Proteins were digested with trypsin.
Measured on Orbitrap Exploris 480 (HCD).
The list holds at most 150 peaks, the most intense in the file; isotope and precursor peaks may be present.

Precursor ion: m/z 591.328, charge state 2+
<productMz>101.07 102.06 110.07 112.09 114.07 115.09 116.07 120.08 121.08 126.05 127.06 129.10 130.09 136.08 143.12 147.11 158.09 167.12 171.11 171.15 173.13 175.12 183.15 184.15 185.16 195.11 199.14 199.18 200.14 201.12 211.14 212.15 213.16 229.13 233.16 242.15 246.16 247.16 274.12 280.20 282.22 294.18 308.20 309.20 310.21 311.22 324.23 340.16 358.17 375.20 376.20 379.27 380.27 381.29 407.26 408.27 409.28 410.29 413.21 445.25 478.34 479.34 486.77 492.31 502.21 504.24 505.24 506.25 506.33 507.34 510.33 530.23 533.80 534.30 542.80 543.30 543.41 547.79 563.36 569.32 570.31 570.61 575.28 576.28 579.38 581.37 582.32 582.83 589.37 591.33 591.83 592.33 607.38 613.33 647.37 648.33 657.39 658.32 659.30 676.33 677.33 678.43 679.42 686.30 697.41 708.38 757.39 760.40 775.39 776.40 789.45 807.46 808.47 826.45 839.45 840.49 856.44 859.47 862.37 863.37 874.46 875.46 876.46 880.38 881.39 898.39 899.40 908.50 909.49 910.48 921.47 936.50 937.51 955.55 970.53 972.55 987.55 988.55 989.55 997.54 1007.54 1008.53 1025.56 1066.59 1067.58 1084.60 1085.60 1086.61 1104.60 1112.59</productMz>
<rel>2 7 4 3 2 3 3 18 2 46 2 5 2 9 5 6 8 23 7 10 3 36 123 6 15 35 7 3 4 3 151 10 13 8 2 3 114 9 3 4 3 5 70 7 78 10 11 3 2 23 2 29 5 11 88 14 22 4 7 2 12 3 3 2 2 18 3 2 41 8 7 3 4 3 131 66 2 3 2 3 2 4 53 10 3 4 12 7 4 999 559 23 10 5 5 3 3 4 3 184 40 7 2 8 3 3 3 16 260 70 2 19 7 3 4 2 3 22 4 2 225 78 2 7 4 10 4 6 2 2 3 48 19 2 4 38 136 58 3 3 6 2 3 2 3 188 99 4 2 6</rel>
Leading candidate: PPLVVTAEEAR (99%)
Modifications: none; Molecular formula: C52H88N14O17; Calculated monoisotopic mass: 1180.6452 Da; Intensity explained: 92%; Cleavages seen: 10 of 10; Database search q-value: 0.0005; Specificity: one end was not made by the enzyme; Order taken from the database: none
Labelled peaks:
imm. E	102.06
imm. R-NH3	112.09
y1-NH3	158.09
a2	167.12
internal-VV-CO	171.15
internal-VT-CO	173.13
y1	175.12
internal-PL-CO	183.15
internal-PL-CO M+1	184.15
internal-LV-CO	185.16
b2	195.11
internal-VV	199.14
internal-VT	201.12
internal-PL	211.14
internal-PL M+1	212.15
internal-LV	213.16
y2-NH3	229.13
y2	246.16
y2 M+1	247.16
a3	280.20
b3	308.20
b3 M+1	309.20
internal-PLV	310.21
internal-PLV M+1	311.22
y3-NH3	358.17
y3	375.20
y3 M+1	376.20
a4	379.27
a4 M+1	380.27
b4	407.26
b4 M+1	408.27
internal-PLVV	409.28
internal-PLVV M+1	410.29
a5	478.34
a5 M+1	479.34
y4	504.24
b5	506.33
b5 M+1	507.34
internal-PLVVT	510.33
y10-H2O 2+	533.80
y10-H2O 2+ M+1	534.30
y10 2+	542.80
y10 2+ M+1	543.30
y5	575.28
y5 M+1	576.28
internal-PLVVTA	581.37
parent-H2O 2+	582.32
parent-H2O 2+ M+1	582.83
b6-H2O	589.37
parent 2+	591.33
parent 2+ M+1	591.83
parent 2+ M+2	592.33
b6	607.38
y6-H2O	658.32
y6-NH3	659.30
y6	676.33
y6 M+1	677.33
y7-H2O	757.39
y7	775.39
y7 M+1	776.40
b8-H2O	789.45
b8	807.46
y8	874.46
y8 M+1	875.46
y8 M+2	876.46
a9	908.50
b9	936.50
b9 M+1	937.51
y9-NH3	970.53
y9	987.55
y9 M+1	988.55
y9 M+2	989.55
b10	1007.54
b10 M+1	1008.53
y10-H2O	1066.59
y10	1084.60
y10 M+1	1085.60
y10 M+2	1086.61